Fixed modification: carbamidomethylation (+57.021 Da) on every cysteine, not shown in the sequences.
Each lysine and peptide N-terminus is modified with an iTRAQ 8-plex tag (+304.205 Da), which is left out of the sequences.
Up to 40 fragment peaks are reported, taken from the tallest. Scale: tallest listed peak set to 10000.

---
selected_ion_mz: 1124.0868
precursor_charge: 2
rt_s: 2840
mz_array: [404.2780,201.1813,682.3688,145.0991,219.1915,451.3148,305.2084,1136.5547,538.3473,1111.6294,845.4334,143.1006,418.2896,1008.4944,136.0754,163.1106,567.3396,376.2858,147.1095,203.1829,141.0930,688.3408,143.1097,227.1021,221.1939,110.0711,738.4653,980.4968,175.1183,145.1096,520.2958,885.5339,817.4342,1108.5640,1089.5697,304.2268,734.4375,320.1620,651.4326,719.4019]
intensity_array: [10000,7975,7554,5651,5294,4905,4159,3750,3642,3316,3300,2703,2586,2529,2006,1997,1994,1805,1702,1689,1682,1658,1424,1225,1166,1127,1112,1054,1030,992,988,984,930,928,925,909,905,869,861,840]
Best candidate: VYDYYQPEFSISK (0.99)
Backbone bonds with an ion: 11 of 12
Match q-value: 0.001
Organism: Penaeus vannamei
Observed mass: 2246.159 Da
Order not fixed by the main ion series: P7-E8
Interpreted peaks: b1 at 404.28, b3 at 682.37, y1 at 451.31, b6 at 1136.55, y2 at 538.35, y7 at 1111.63, b4 at 845.43, b5 at 1008.49, Imm-Y at 136.08, b2 at 567.34, a1 at 376.29, internal PE at 227.10, y4 at 738.47, a5 at 980.50, y5 at 885.53, a4 at 817.43, a6 at 1108.56, y3 at 651.43

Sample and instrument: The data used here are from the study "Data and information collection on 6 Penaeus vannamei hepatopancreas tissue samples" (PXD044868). The sample was taken from Penaeus vannamei. Sample details: material: hepatopancreas; treatment: white spot syndrome virus infection; time: 12 h post infection. Enzymatic digestion was performed using trypsin. Instrument for these spectra: Q Exactive HF.